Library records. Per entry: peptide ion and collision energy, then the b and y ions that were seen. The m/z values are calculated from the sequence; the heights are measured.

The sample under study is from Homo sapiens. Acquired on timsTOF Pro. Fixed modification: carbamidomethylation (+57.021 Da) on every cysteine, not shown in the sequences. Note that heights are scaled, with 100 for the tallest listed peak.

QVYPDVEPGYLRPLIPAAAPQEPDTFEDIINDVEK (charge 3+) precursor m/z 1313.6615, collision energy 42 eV
peak(228.1343, 100) b2
peak(391.1976, 40) b3
peak(831.3883, 32) b7
peak(944.9442, 58) y16 2+
peak(985.4625, 55) b9
peak(1026.0516, 83) b19 2+
peak(1100.0262, 61) y20 2+
peak(1668.3453, 58) b30 2+

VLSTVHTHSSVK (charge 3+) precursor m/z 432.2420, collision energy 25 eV
peak(300.1918, 25) b3
peak(319.1870, 7) b6 2+
peak(333.2133, 48) y3
peak(398.2090, 87) y7 2+
peak(420.2453, 63) y4
peak(447.7432, 60) y8 2+
peak(498.2671, 35) y9 2+
peak(541.7831, 64) y10 2+
peak(557.3042, 100) y5
peak(598.3251, 22) y11 2+
peak(658.3519, 60) y6
peak(795.4108, 54) y7
peak(894.4792, 43) y8
peak(995.5269, 7) y9
peak(1049.5375, 8) b10
peak(1082.5588, 36) y10

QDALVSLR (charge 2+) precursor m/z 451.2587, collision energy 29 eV
peak(244.0928, 8) b2
peak(288.2030, 6) y2
peak(315.1299, 11) b3
peak(375.2350, 100) y3
peak(428.2140, 11) b4
peak(474.3035, 66) y4
peak(527.2824, 6) b5
peak(587.3875, 18) y5
peak(658.4246, 88) y6
peak(773.4516, 18) y7

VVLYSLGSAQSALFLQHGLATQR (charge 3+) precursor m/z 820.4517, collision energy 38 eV
peak(199.1441, 83) b2
peak(303.1775, 42) y2
peak(312.2282, 52) b3
peak(455.7463, 12) y8 2+
peak(475.2623, 53) y4
peak(512.2883, 82) y9 2+
peak(642.3646, 76) y11 2+
peak(645.3679, 28) y6
peak(675.4076, 50) b6
peak(677.8831, 44) y12 2+
peak(782.4268, 45) y7
peak(785.4285, 71) y14 2+
peak(820.9470, 62) y15 2+
peak(864.4630, 56) y16 2+
peak(892.9738, 88) y17 2+
peak(910.4854, 100) y8
peak(949.5157, 59) y18 2+
peak(993.0318, 38) y19 2+
peak(993.0464, 79) b19 2+
peak(1074.5635, 72) y20 2+
peak(1131.1055, 44) y21 2+
peak(1170.6378, 9) y10
peak(1283.7219, 30) y11
peak(1436.7784, 9) b14

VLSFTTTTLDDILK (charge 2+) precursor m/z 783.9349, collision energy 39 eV
peak(260.1969, 72) y2
peak(300.1918, 40) b3
peak(373.2809, 41) y3
peak(447.2602, 42) b4
peak(488.3079, 22) y4
peak(548.3079, 12) b5
peak(603.3348, 100) y5
peak(716.4189, 21) y6
peak(817.4666, 23) y7
peak(918.5142, 51) y8
peak(1019.5619, 59) y9
peak(1120.6096, 56) y10
peak(1267.6780, 9) y11
peak(1354.7101, 21) y12

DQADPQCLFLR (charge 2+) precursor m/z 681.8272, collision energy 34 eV
peak(244.0928, 48) b2
peak(288.2030, 47) y2
peak(315.1299, 7) b3
peak(430.1569, 51) b4
peak(435.2714, 64) y3
peak(548.3555, 35) y4
peak(708.3862, 33) y5
peak(815.2988, 22) b7
peak(836.4447, 15) y6
peak(928.3829, 20) b8
peak(933.4975, 100) y7
peak(1048.5244, 36) y8
peak(1075.4513, 5) b9
peak(1119.5615, 42) y9

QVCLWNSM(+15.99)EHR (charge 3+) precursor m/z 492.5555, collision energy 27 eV
peak(294.6316, 71) y4 2+
peak(312.1779, 29) y2
peak(338.1476, 68) y5 2+
peak(388.1649, 92) b3
peak(395.1690, 93) y6 2+
peak(441.2205, 55) y3
peak(544.7507, 79) y8 2+
peak(588.2559, 96) y4
peak(624.7661, 33) y9 2+
peak(651.2737, 45) b10 2+
peak(675.2879, 100) y5
peak(789.3308, 83) y6
peak(975.4101, 27) y7

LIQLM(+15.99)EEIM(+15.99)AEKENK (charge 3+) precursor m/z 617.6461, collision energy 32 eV
peak(227.1754, 7) b2
peak(261.1557, 19) y2
peak(355.2340, 13) b3
peak(359.6901, 15) y6 2+
peak(390.1983, 24) y3
peak(433.2078, 22) y7 2+
peak(468.3181, 18) b4
peak(489.7499, 41) y8 2+
peak(518.2933, 50) y4
peak(554.2712, 12) y9 2+
peak(615.3535, 28) b5
peak(618.7925, 32) y10 2+
peak(647.3359, 20) y5
peak(692.3102, 33) y11 2+
peak(718.3730, 100) y6
peak(731.3700, 23) b12 2+
peak(744.3961, 7) b6
peak(748.8522, 46) y12 2+
peak(795.8913, 9) b13 2+
peak(812.8815, 23) y13 2+
peak(865.4084, 46) y7
peak(869.4235, 14) y14 2+
peak(873.4387, 7) b7
peak(978.4924, 32) y8
peak(986.5227, 13) b8
peak(1107.5350, 19) y9
peak(1236.5776, 21) y10
peak(1383.6130, 7) y11

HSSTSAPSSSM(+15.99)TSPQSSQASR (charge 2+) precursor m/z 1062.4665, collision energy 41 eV
peak(225.0982, 96) b2
peak(312.1302, 100) b3
peak(333.1881, 44) y3
peak(413.1779, 58) b4
peak(500.2100, 68) b5
peak(548.2787, 29) y5
peak(571.2471, 51) b6
peak(635.3107, 13) y6
peak(755.3318, 13) b8
peak(842.3639, 65) b9
peak(860.4221, 77) y8
peak(947.4541, 74) y9
peak(1048.5018, 83) y10
peak(1076.4313, 33) b11
peak(1177.4790, 35) b12
peak(1264.5110, 56) b13
peak(1553.6860, 31) y15